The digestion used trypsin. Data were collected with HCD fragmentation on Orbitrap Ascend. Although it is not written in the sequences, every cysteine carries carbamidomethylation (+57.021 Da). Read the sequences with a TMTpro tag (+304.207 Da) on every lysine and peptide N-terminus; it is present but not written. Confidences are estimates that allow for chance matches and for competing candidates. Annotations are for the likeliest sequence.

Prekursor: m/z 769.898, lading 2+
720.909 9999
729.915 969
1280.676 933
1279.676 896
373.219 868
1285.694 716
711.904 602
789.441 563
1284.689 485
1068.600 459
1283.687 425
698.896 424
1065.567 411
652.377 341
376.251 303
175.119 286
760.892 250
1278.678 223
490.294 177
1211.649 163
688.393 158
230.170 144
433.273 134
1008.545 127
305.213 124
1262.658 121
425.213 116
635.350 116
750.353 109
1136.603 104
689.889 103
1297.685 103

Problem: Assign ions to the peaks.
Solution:
y1	175.119
cleaved tag	305.213
y3	373.219
b1	376.251
b2	433.273
b3	490.294
y6-H3PO4	652.377
b5	688.393
prec-H3PO4^2+	720.909
y6	750.353
prec-H2O^2+	760.892
b6	789.441
y10-H3PO4	1008.545
y11-H3PO4	1065.567
b9-H3PO4	1068.600

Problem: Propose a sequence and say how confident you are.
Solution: AGGPTTPLS(ph)PTR
Conf.: high
Other contenders: none in contention

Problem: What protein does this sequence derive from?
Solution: Lamin-B1 (LMNB1, P20700), residues 15 to 26.

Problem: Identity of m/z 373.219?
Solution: m/z 373.219 is labelled y3, which refers to the last 3 residues (PTR), charge 1+.

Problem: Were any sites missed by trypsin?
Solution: The peptide contains none.